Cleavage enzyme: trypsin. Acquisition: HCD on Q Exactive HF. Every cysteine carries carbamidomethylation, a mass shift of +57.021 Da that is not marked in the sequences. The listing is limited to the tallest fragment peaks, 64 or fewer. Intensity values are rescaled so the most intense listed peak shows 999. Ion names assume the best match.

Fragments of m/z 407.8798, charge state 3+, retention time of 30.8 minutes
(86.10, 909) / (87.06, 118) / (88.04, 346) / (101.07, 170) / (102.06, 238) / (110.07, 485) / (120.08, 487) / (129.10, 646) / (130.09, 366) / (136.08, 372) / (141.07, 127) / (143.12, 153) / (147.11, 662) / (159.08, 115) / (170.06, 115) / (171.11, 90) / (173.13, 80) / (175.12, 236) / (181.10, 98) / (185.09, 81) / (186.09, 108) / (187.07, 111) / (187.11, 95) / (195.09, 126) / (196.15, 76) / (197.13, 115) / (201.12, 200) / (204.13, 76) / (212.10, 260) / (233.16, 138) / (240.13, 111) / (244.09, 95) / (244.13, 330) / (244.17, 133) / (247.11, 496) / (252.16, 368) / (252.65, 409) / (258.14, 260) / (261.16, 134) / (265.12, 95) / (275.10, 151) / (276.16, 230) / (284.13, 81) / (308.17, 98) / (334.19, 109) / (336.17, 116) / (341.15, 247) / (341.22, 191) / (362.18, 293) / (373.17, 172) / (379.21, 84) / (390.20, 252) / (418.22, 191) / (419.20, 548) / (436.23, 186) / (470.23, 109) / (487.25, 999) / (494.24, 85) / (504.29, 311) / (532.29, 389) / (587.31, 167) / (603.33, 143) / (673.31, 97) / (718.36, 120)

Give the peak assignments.
y1+ = 147.11; y2+ = 276.16; y3+ = 390.20; y4+ = 487.25; y4++ = 244.13; y6+ = 673.31; b3+ = 379.21; b4+ = 436.23; y1-H2O+ = 129.10; y1-NH3+ = 130.09; y2-H2O+ = 258.14; y3-NH3+ = 373.17; y4-NH3+ = 470.23; b3-NH3+ = 362.18; b3-H2O++ = 181.10; b4-H2O+ = 418.22; b4-NH3+ = 419.20; b5-NH3+ = 532.29; b6-NH3+ = 603.33; b7-NH3+ = 718.36; a1+ = 101.07; internal-GI-CO = 143.12; internal-AD-CO = 159.08; internal-GI = 171.11; internal-AD = 187.07; internal-HG = 195.09; internal-PN = 212.10; internal-NE = 244.09; internal-ADP = 284.13; internal-LHG = 308.17; internal-PNE = 341.15; immonium L/I = 86.10; immonium N = 87.06; immonium D = 88.04; immonium E = 102.06; immonium H = 110.07

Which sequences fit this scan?
QLHGIADPNEK - 99%

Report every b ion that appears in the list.
b3 and b4.